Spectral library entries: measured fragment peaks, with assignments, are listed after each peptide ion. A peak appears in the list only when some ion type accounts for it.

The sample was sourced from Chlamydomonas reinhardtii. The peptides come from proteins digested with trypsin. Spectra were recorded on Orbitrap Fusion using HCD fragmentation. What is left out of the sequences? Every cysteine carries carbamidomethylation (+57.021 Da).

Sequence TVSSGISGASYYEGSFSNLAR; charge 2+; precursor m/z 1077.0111
173.128 59 a2
175.119 33 y1
545.294 39 b6
560.316 43 y5
851.439 100 y8
976.951 44 y19 2+
980.478 63 y9
1068.006 47 prec-H2O 2+
1143.539 78 y10
1306.608 43 y11
1393.636 72 y12
1521.688 51 y14
1608.735 66 y15
Posterior probability: 0.99